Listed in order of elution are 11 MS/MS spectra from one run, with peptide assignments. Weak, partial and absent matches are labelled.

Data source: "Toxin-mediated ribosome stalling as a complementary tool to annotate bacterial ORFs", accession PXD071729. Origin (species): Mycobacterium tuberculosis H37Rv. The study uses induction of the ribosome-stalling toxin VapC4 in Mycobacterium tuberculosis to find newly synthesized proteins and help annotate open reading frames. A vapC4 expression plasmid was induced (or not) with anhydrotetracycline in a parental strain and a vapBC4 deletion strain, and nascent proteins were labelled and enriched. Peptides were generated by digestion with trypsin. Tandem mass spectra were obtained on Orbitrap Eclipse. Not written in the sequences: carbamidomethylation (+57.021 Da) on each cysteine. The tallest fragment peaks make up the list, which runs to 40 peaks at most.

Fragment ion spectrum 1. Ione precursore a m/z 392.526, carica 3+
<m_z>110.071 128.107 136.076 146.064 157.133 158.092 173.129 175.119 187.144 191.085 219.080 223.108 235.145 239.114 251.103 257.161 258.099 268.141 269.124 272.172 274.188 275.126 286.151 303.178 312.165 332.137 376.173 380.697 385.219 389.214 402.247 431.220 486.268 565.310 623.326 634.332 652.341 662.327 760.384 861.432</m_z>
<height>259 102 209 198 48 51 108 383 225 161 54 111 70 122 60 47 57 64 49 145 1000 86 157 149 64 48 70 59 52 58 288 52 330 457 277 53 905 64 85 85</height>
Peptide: YHDNVNGSLR isolated at M+1
P(correct): 0.30
Annotated peaks: imm(H) at 110.07, imm(Y) at 136.08, y1-NH3 at 158.09, y1 at 175.12

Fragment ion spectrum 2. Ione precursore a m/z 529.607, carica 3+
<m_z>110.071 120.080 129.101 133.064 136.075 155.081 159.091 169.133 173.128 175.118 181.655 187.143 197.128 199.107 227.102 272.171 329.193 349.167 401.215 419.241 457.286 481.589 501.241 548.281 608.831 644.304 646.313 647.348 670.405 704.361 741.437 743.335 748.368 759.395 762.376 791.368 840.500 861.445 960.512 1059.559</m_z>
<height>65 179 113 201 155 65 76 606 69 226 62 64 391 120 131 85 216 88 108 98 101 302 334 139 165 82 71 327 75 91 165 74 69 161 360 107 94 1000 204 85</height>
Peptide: GSPEWW[+3.9949]VANVKPGR
P(correct): 0.45
Close rivals: GSPEW[+3.9949]WVANVKPGR, probability 0.45
Same sequence; the site is what is uncertain.
Annotated peaks (first sequence): imm(W) at 159.09, y1 at 175.12, y3 at 329.19, y4 at 457.29, y12+++ at 481.59, y10++ at 608.83, y6 at 670.41, y7 at 741.44, y8 at 840.50

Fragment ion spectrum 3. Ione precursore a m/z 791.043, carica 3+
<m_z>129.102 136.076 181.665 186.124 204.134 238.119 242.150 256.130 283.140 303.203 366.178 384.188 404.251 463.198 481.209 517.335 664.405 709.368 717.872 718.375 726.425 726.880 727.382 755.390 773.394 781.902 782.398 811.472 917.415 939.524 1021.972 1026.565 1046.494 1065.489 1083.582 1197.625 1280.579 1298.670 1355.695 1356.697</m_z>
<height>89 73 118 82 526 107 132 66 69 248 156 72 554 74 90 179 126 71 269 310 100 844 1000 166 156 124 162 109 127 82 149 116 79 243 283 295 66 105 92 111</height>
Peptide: LQSPLAEGSHADGSAIDDTW[+31.9898]LR
P(correct): 0.35
Annotated peaks: b2 at 242.15, y19++ at 1021.97, y20++ at 1065.49, y11 at 1280.58

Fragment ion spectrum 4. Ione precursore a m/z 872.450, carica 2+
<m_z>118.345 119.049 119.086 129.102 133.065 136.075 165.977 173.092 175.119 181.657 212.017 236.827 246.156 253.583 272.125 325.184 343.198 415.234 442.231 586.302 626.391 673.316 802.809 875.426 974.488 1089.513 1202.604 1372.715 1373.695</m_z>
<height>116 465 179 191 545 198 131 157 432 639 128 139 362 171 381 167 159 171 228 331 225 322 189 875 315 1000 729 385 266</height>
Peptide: VDGVGLLDVTTSPQDAR isolated at M+1
P(correct): 0.99
Molecular formula: C73H123N21O28 | Monoisotopic mass: 1741.8846 Da
Annotated peaks: y1 at 175.12, y2 at 246.16, b3 at 272.13, y5 at 586.30, y6 at 673.32, y8 at 875.43, y9 at 974.49, y10 at 1089.51, y11 at 1202.60, y13 at 1372.72

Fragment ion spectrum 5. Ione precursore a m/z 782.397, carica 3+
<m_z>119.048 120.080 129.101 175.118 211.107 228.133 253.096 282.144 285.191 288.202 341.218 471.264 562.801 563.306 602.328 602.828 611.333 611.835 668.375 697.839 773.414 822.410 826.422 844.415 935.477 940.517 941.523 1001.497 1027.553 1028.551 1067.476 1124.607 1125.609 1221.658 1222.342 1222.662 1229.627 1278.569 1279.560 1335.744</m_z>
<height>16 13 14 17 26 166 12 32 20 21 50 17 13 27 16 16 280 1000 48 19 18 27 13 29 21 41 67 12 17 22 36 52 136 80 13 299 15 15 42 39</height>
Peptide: TGLADHVGAKPGDCIFFSAGPVK isolated at M+1
P(correct): 0.60
Annotated peaks: imm(F) at 120.08, y1-H2O at 129.10, y13++ at 697.84, b9 at 822.41, y18-NH3++ at 935.48, b20++ at 1001.50

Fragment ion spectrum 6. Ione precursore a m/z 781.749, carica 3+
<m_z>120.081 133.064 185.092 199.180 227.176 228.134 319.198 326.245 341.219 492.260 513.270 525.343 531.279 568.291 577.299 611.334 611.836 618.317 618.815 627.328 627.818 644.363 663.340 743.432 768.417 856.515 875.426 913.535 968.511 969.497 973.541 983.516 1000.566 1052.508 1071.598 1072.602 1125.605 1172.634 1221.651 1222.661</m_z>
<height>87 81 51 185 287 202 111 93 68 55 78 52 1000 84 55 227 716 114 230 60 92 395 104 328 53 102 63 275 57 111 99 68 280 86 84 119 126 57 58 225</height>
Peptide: ILVQAN[+0.9840]EAETTTASGLVIPDTAK
P(correct): 0.50
Close rivals: ILVQANEAETTTASGLVIPDTAK isolated at M+1, probability 0.15
Either deamidation, or the instrument picked a heavier isotope.
Annotated peaks (first sequence): a2 at 199.18, b2 at 227.18, internal-VQ at 228.13, y3 at 319.20, b3 at 326.25, internal-LVQ at 341.22, y5-H2O at 513.27, b5 at 525.34, y5 at 531.28, y6-NH3 at 627.33, y6 at 644.36, y7 at 743.43, y8 at 856.52, y9 at 913.54, b9 at 969.50, y10 at 1000.57, y11 at 1071.60

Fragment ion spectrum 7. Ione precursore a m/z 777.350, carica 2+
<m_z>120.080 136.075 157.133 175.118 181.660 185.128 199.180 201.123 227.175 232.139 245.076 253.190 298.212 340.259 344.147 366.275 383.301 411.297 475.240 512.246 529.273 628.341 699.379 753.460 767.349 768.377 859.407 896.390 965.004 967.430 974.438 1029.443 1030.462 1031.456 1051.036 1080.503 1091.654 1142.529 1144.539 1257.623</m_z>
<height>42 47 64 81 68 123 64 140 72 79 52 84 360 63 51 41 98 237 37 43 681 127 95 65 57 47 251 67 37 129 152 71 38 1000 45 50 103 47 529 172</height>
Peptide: DIDELAEYEWNR isolated at M+1
P(correct): 0.90
Molecular formula: C68H97N17O25 | Monoisotopic mass: 1551.6842 Da
Annotated peaks: imm(Y) at 136.08, y1 at 175.12, a2 at 201.12, b3 at 344.15, y3 at 475.24, y5 at 767.35, y6 at 896.39, y7 at 967.43, y8 at 1080.50

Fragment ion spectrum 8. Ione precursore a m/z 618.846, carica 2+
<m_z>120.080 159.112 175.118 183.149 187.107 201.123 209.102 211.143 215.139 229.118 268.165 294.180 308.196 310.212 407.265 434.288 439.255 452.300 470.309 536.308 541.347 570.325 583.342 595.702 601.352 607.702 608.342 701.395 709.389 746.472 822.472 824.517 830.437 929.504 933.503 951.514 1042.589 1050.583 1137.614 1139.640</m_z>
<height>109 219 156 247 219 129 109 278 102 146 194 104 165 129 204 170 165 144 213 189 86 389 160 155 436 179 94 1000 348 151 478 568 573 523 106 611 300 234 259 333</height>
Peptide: PPLVEPASALSR
P(correct): 0.90
Molecular formula: C55H93N15O17 | Monoisotopic mass: 1235.6874 Da
Annotated peaks: y1 at 175.12, b3 at 308.20, internal-PLV at 310.21, b4 at 407.27, internal-PLVE at 439.26, b5 at 536.31, y11++ at 570.33, y7 at 701.40, y8 at 830.44, y9 at 929.50, y10 at 1042.59, y11 at 1139.64

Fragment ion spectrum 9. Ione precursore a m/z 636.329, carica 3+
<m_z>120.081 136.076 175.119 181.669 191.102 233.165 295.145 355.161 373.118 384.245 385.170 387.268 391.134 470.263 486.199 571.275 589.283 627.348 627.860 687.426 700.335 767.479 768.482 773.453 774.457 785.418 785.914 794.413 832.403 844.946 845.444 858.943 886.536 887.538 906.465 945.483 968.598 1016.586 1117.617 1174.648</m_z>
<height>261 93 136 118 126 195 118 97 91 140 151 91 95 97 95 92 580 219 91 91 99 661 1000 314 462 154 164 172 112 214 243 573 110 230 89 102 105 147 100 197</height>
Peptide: LRDLMSW[+3.9949]VDRPITETA
P(correct): 0.30
Annotated peaks: y2 at 191.10, b13-H2O++ at 785.42, b13-NH3++ at 785.91, b13++ at 794.41, b14++ at 858.94, b7 at 906.47

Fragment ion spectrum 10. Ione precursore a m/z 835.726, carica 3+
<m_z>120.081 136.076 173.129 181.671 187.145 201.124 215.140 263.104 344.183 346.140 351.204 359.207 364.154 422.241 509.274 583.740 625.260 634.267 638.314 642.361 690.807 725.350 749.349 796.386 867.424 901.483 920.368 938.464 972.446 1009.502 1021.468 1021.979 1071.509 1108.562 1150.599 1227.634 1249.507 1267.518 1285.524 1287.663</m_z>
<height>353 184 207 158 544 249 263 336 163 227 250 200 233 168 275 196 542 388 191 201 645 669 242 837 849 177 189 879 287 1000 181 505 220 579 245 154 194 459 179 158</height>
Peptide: FDTVVDCAFYHTFSTAPELQR isolated at M+1
P(correct): 0.75
Annotated peaks: imm(F) at 120.08, imm(Y) at 136.08, b2 at 263.10, b3-H2O at 346.14, b3 at 364.15, y5 at 642.36, y12++ at 725.35, y8 at 901.48, y17++ at 1021.47

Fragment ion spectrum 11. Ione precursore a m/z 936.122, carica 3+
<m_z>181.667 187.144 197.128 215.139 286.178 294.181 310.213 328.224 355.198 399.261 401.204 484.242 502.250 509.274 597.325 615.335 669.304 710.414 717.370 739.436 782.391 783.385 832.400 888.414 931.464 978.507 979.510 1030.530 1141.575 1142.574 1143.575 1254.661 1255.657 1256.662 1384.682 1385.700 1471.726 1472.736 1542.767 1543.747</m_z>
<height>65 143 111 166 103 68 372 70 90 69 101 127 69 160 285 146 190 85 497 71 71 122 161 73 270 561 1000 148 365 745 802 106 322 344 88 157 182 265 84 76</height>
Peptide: TPLLSNLTGSWM[+15.9949]SDQQVVDPASWTR isolated at M+1
P(correct): 0.60
Annotated peaks: b3-H2O at 294.18, y6 at 717.37, b7 at 739.44, y7 at 832.40, y8 at 931.46, y9 at 1030.53, y10-NH3 at 1141.58, y10-NH3 iso1 at 1142.57, y10-NH3 iso2 at 1143.58